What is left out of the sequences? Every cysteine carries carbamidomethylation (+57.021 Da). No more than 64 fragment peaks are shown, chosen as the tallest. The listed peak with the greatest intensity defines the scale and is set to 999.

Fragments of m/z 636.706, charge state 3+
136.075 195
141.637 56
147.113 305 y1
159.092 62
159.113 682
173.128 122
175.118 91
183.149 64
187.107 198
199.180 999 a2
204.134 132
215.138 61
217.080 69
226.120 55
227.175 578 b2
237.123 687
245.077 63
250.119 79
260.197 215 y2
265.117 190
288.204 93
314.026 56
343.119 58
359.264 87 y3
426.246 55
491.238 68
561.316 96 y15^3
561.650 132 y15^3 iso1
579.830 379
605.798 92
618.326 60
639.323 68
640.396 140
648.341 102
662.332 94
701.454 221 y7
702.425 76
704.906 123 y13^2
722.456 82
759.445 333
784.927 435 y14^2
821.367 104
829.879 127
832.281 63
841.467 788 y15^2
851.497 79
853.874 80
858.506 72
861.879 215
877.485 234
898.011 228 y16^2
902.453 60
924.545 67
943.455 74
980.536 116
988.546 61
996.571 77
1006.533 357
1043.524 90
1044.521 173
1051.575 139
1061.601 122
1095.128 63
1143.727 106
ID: LLLCEHAEKLSAAIVLK (very high)
Modified residues: only the fixed ones
Formula: C86H150N22O24S
Calculated mass: 1907.0914 Da
Bonds covered: 8 of 16
Protein: Nuclear pore complex protein Nup133 (NUP133, Q8WUM0)
Species: Homo sapiens
Observed mass: 1907.096 Da
Order not fixed by the main ion series: E5-L10, S11-I14

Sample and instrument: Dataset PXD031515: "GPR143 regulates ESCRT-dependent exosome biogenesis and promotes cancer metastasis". Sampled organism(s): Homo sapiens. The experiment used Q Exactive as its mass spectrometer.